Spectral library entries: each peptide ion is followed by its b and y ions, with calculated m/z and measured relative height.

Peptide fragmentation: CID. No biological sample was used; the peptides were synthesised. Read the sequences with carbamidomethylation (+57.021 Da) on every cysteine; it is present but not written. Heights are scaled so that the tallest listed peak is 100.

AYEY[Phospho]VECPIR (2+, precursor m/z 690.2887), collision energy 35
235.108 : 12.0% b2+
288.203 : 1.0% y2+
364.150 : 7.0% b3+
385.256 : 100.0% y3+
387.202 : 1.0% y6++
545.286 : 89.0% y4+
573.238 : 46.0% y8++
607.180 : 36.0% b4+
654.770 : 19.0% y9++
674.329 : 56.0% y5+
706.248 : 23.0% b5+
773.397 : 38.0% y6+
835.291 : 55.0% b6+
995.322 : 55.0% b7+
1016.427 : 49.0% y7+
1092.374 : 2.0% b8+
1145.470 : 28.0% y8+
1205.458 : 54.0% b9+

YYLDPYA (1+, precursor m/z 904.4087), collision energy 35
253.118 : 1.0% y2+
327.134 : 12.0% b2+
350.171 : 100.0% y3+
440.218 : 3.0% b3+
465.198 : 37.0% y4+
555.245 : 46.0% b4+
578.282 : 16.0% y5+
652.298 : 14.0% b5+
741.345 : 10.0% y6+
815.361 : 63.0% b6+

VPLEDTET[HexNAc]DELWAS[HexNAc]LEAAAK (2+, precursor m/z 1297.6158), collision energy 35
360.224 : 3.3% y4+
439.255 : 13.3% b4+
489.267 : 27.8% y5+
554.282 : 41.1% b5+
602.351 : 26.7% y6+
655.330 : 20.0% b6+
784.372 : 60.0% b7+
892.462 : 48.9% y7+
905.933 : 3.3% y13++
963.499 : 81.1% y8+
970.455 : 1.1% y14++
1088.499 : 3.3% b8+
1143.013 : 2.2% y17++
1149.579 : 100.0% y9+
1199.555 : 6.7% y18++
1203.526 : 11.1% b9+
1248.082 : 2.2% y19++
1262.663 : 36.7% y10+
1332.569 : 3.3% b10+
1391.705 : 47.8% y11+
1445.653 : 1.1% b11+
1506.732 : 24.4% y12+
1631.732 : 2.2% b12+
1702.769 : 2.2% b13+
1810.859 : 21.1% y13+
1939.902 : 5.6% y14+
1992.881 : 18.9% b14+

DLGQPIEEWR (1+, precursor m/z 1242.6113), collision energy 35
361.198 : 24.0% y2+
414.198 : 2.0% b4+
490.241 : 23.0% y3+
619.283 : 5.0% y4+
624.335 : 3.0% b6+
732.367 : 1.0% y5+
753.378 : 4.0% b7+
829.420 : 21.0% y6+
882.420 : 5.0% b8+
957.479 : 4.0% y7+
1014.500 : 10.0% y8+
1068.500 : 5.0% b9+
1127.584 : 100.0% y9+

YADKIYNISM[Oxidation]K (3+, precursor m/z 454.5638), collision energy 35
147.113 : 2.0% y1+
235.108 : 24.0% b2+
247.636 : 3.0% y4++
294.148 : 2.0% y2+
304.657 : 3.0% y5++
350.135 : 2.0% b3+
377.692 : 6.0% b6++
381.180 : 47.0% y3+
386.189 : 5.0% y6++
434.714 : 6.0% b7++
442.731 : 4.0% y7++
478.230 : 4.0% b4+
491.256 : 4.0% b8++
494.264 : 18.0% y4+
506.778 : 8.0% y8++
564.292 : 98.0% y9++
591.314 : 12.0% b5+
599.810 : 100.0% y10++
608.307 : 18.0% y5+
754.377 : 5.0% b6+
771.371 : 5.0% y6+
868.420 : 9.0% b7+
884.455 : 3.0% y7+
981.504 : 1.0% b8+

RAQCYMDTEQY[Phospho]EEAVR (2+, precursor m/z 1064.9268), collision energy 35
345.224 : 3.0% y3+
356.204 : 2.0% b3+
474.267 : 7.0% y4+
513.710 : 1.0% b8++
516.235 : 3.0% b4+
603.310 : 5.0% y5+
660.261 : 1.0% y10++
679.298 : 2.0% b5+
763.776 : 2.0% b11++
810.339 : 9.0% b6+
828.297 : 15.0% b12++
846.339 : 13.0% y6+
887.328 : 3.0% y13++
892.818 : 2.0% b13++
925.365 : 100.0% b7+
928.337 : 2.0% b14++
951.358 : 2.0% y14++
974.398 : 6.0% y7+
977.871 : 2.0% b15++
986.876 : 2.0% y15++
1026.413 : 10.0% b8+
1155.456 : 15.0% b9+
1204.488 : 84.0% y9+
1283.514 : 8.0% b10+
1319.515 : 11.0% y10+
1450.556 : 4.0% y11+
1526.544 : 4.0% b11+
1613.619 : 7.0% y12+
1655.587 : 4.0% b12+
1773.650 : 2.0% y13+
1784.629 : 7.0% b13+
1855.666 : 4.0% b14+
1954.735 : 9.0% b15+
1972.745 : 2.0% y15+

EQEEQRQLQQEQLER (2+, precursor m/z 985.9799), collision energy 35
417.246 : 8.9% y3+
464.710 : 3.3% b7++
465.736 : 2.2% y7++
516.194 : 2.2% b4+
545.304 : 32.2% y4+
585.281 : 2.2% b9++
644.252 : 2.2% b5+
664.357 : 10.0% y10++
674.347 : 7.8% y5+
713.831 : 5.6% b11++
728.387 : 68.9% y11++
777.861 : 10.0% b12++
792.908 : 38.9% y12++
800.353 : 10.0% b6+
802.405 : 14.4% y6+
857.429 : 20.0% y13++
921.459 : 100.0% y14++
928.412 : 11.1% b7+
930.464 : 14.4% y7+
1041.496 : 12.2% b8+
1043.548 : 14.4% y8+
1169.555 : 16.7% b9+
1171.607 : 26.7% y9+
1297.613 : 7.8% b10+
1426.656 : 35.5% b11+
1554.714 : 7.8% b12+
1667.798 : 10.0% b13+
1796.841 : 30.0% b14+

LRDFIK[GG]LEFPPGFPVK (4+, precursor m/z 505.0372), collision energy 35
245.655 : 2.0% y4++
322.692 : 12.0% y6++
343.234 : 11.0% y3+
371.218 : 71.0% y7++
385.219 : 2.0% b3+
426.240 : 7.0% b9+++
444.753 : 17.0% y8++
458.591 : 60.0% b10+++
490.302 : 8.0% y4+
490.942 : 9.0% b11+++
495.954 : 7.0% y12+++
532.288 : 7.0% b4+
544.976 : 1.0% y13+++
547.324 : 14.0% y5+
558.972 : 4.0% b13+++
565.816 : 15.0% y10++
583.319 : 1.0% y14+++
591.323 : 1.0% b14+++
635.352 : 6.0% y15+++
638.856 : 100.0% b9++
644.377 : 73.0% y6+
645.372 : 46.0% b5+
687.382 : 33.0% b10++
741.429 : 7.0% y7+
743.427 : 1.0% y12++
764.420 : 11.0% b12++
837.954 : 3.0% b13++
888.498 : 1.0% y8+

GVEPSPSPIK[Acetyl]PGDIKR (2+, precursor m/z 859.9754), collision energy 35
303.214 : 1.0% y2+
416.298 : 10.0% y3+
470.225 : 2.0% b5+
533.324 : 10.0% y9++
567.277 : 1.0% b6+
576.840 : 2.0% y10++
588.346 : 2.0% y5+
625.367 : 25.0% y11++
652.330 : 1.0% b13++
654.309 : 4.0% b7+
668.883 : 3.0% y12++
685.399 : 39.0% y6+
708.872 : 11.0% b14++
717.409 : 100.0% y13++
751.362 : 2.0% b8+
772.920 : 19.0% b15++
781.930 : 6.0% y14++
855.505 : 1.0% y7+
1034.552 : 17.0% b10+
1065.641 : 14.0% y9+
1152.674 : 2.0% y10+
1249.726 : 14.0% y11+
1303.653 : 6.0% b13+
1336.758 : 1.0% y12+
1416.737 : 1.0% b14+
1433.811 : 3.0% y13+
1544.832 : 2.0% b15+

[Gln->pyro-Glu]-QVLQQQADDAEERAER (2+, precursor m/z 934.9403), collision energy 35
324.192 : 6.0% b3+
375.199 : 9.0% y3+
452.250 : 9.0% b4+
488.228 : 19.0% y8++
531.300 : 8.0% y4+
580.309 : 16.0% b5+
581.260 : 5.0% y10++
645.289 : 1.0% y11++
660.342 : 26.0% y5+
708.367 : 15.0% b6+
709.319 : 25.0% y12++
747.845 : 3.0% b13++
773.348 : 5.0% y13++
779.405 : 23.0% b7+
783.363 : 1.0% b14++
789.385 : 2.0% y6+
829.890 : 5.0% y14++
860.422 : 100.0% y7+
879.424 : 1.0% y15++
894.432 : 2.0% b8+
975.449 : 62.0% y8+
1009.458 : 3.0% b9+
1080.496 : 1.0% b10+
1090.476 : 5.0% y9+
1161.513 : 3.0% y10+
1289.572 : 2.0% y11+
1494.682 : 6.0% b13+
1565.719 : 1.0% b14+
1694.762 : 18.0% b15+

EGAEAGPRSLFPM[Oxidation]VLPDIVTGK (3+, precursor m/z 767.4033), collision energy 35
458.188 : 2.0% b5+
484.743 : 1.0% b10++
517.334 : 2.0% y5+
544.805 : 2.0% y10++
558.278 : 5.0% b11++
593.331 : 100.0% y11++
606.804 : 1.0% b12++
666.865 : 15.0% y12++
680.322 : 5.0% b13++
723.407 : 4.0% y13++
729.414 : 29.0% y7+
786.398 : 10.0% b15++
842.498 : 8.0% y8+
844.974 : 1.0% y15++
855.396 : 1.0% b9+
892.438 : 1.0% b17++
893.500 : 12.0% y16++
922.011 : 23.0% y17++
941.567 : 8.0% y9+
948.980 : 2.0% b18++
957.529 : 12.0% y18++
968.480 : 7.0% b10+
998.514 : 1.0% b19++
1022.051 : 6.0% y19++
1057.569 : 1.0% y20++
1077.549 : 2.0% b21++
1088.602 : 2.0% y10+
1115.548 : 32.0% b11+
1185.655 : 8.0% y11+

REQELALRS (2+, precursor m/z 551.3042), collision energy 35
286.151 : 2.2% b2+
344.703 : 17.4% y6++
364.190 : 2.2% b6++
375.235 : 1.1% y3+
414.210 : 2.2% b3+
446.272 : 4.3% y4+
498.783 : 54.3% b8++
543.252 : 100.0% b4+
559.356 : 14.1% y5+
656.336 : 8.7% b5+
688.399 : 2.2% y6+
727.373 : 20.7% b6+
816.457 : 6.5% y7+
840.457 : 14.1% b7+
945.500 : 6.5% y8+

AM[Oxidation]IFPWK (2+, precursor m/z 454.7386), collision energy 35
147.113 : 3.0% y1+
219.080 : 34.0% b2+
332.164 : 24.0% b3+
333.192 : 7.0% y2+
419.220 : 20.0% y6++
430.245 : 38.0% y3+
479.232 : 13.0% b4+
576.285 : 2.0% b5+
577.313 : 43.0% y4+
690.397 : 100.0% y5+
762.364 : 9.0% b6+
837.433 : 1.0% y6+

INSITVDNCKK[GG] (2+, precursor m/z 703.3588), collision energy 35
228.134 : 7.0% b2+
261.156 : 10.0% y1+
315.166 : 14.0% b3+
389.251 : 6.0% y2+
389.679 : 1.0% y5++
428.250 : 5.0% b4+
489.737 : 7.0% y7++
529.298 : 5.0% b5+
546.279 : 4.0% y8++
549.281 : 13.0% y3+
589.795 : 32.0% y9++
628.366 : 9.0% b6+
646.817 : 35.0% y10++
663.324 : 41.0% y4+
743.393 : 10.0% b7+
778.351 : 75.0% y5+
857.436 : 2.0% b8+
877.420 : 42.0% y6+
978.467 : 100.0% y7+
1017.467 : 2.0% b9+
1091.551 : 10.0% y8+
1145.562 : 9.0% b10+
1178.583 : 15.0% y9+